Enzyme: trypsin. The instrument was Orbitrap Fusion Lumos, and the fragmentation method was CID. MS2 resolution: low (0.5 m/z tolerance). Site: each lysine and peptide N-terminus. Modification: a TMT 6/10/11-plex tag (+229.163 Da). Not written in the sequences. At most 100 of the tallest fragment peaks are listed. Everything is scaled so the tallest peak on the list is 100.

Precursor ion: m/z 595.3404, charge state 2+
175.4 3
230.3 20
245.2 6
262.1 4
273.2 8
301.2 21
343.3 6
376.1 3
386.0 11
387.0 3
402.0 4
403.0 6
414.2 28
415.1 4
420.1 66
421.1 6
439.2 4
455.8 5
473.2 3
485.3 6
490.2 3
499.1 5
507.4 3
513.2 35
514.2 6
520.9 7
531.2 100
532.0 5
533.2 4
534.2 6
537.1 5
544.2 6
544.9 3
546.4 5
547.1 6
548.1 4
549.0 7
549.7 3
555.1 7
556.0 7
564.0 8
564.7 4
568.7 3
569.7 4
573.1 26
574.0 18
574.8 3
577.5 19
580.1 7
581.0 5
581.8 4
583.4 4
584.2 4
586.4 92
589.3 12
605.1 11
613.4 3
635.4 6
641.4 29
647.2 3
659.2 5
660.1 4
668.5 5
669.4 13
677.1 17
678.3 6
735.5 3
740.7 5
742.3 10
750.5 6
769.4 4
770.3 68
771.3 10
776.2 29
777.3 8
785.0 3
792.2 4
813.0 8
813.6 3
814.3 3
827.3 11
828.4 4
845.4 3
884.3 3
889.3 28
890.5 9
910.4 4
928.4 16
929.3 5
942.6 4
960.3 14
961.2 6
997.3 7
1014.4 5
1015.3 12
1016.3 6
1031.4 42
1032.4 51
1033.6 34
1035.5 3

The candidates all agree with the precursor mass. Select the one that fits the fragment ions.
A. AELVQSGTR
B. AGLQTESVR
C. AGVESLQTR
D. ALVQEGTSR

(D)
The b and y ions that match come to 8 for A, 6 for B, 5 for C and 15 for D.

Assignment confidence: very high
Fragment matches: 262.1 = y2, 301.2 = b1, 414.2 = b2, 415.1 = b2 isotope, 420.1 = y4, 421.1 = y4 isotope, 485.3 = a3, 513.2 = b3, 514.2 = b3 isotope, 586.4 = p-H2O^2, 659.2 = y6-H2O, 677.1 = y6, 678.3 = y6 isotope, 742.3 = a5, 770.3 = b5, 771.3 = b5 isotope, 776.2 = y7, 777.3 = y7 isotope, 827.3 = b6, 828.4 = b6 isotope, 889.3 = y8, 890.5 = y8 isotope, 910.4 = b7-H2O, 928.4 = b7, 929.3 = b7 isotope, 1015.3 = b8, 1016.3 = b8 isotope